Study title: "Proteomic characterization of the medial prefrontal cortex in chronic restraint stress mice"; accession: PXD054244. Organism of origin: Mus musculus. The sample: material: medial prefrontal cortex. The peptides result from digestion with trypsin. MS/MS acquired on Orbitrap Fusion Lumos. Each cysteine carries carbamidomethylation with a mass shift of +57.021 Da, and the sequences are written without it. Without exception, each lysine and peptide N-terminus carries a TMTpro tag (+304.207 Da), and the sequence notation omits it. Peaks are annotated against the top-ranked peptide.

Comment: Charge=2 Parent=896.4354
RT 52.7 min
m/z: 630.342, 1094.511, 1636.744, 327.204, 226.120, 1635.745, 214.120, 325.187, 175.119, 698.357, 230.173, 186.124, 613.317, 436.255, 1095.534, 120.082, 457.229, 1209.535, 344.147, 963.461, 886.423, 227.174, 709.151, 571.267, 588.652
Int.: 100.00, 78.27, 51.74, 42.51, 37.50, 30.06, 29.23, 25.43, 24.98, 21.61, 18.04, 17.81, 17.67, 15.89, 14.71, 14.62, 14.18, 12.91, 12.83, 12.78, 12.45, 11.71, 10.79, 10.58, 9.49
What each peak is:
120.082	imm(F)
175.119	y1
226.120	int(PQ)
325.187	int(PQV)
436.255	b1
613.317	y5-NH3
630.342	y5
698.357	b3
886.423	b5
963.461	y8
1094.511	y9
1209.535	y10
Peptide: MFDMGFEPQVMR
Match probability: 0.99
Error: +4.7 ppm | Bond coverage: 7 of 11 | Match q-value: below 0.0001 | From protein: Probable ATP-dependent RNA helicase DDX46 (Ddx46, Q569Z5) | Organism: Mus musculus